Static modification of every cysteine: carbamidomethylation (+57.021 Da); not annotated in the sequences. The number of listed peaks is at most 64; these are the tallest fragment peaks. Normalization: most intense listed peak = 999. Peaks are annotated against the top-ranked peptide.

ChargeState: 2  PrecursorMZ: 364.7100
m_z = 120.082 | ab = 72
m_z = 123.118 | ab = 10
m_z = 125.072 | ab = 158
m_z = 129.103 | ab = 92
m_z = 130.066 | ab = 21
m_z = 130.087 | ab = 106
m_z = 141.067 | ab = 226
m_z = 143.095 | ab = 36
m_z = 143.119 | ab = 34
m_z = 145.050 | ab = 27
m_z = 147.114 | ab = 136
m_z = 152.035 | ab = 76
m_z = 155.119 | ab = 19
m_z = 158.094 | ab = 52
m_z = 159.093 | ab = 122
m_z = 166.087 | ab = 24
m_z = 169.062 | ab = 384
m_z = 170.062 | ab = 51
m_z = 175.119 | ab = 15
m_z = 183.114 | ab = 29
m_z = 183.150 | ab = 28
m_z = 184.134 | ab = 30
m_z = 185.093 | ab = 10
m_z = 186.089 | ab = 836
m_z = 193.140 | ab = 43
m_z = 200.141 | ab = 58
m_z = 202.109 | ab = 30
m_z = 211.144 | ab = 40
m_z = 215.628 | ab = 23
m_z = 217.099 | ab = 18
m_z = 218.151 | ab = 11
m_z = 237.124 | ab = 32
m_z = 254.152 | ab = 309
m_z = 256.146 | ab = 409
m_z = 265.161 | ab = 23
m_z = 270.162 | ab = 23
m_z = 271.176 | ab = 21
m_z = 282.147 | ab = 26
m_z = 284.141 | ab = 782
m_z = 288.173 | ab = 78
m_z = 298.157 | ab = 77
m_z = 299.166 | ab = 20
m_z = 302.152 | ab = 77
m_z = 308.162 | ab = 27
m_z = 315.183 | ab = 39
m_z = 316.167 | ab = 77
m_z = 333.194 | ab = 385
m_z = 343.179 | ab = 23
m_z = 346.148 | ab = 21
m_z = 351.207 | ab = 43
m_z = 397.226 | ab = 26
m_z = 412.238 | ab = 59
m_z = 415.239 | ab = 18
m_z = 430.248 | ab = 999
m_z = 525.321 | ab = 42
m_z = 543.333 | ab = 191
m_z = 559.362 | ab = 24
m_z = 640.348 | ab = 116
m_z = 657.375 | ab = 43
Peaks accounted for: y1-H2O at 129.103, y1-NH3 at 130.087, y1 at 147.114, a2 at 158.094, immonium W at 159.093, b2-NH3 at 169.062, internal IP-CO at 183.150, b2 at 186.089, internal IP at 211.144, internal PW-CO at 256.146, a3 at 271.176, b3-NH3 at 282.147, internal PW at 284.141, y2-H2O at 315.183, y2-NH3 at 316.167, y2 at 333.194, internal IPW at 397.226, y3-H2O at 412.238, y3 at 430.248, y4-H2O at 525.321, y4 at 543.333, y5-NH3 at 640.348, y5 at 657.375
Best hit: ANIPWK [0.99]
Modified residues: none | Matched intensity: 73% | Backbone bonds with an ion: 5 of 5 | Protein match: Pre-mRNA-processing-splicing factor 8 (PRPF8, Q6P2Q9) | Organism: Homo sapiens

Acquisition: The analysed material came from Homo sapiens. The proteins had been digested by trypsin. MS/MS fragmentation: HCD.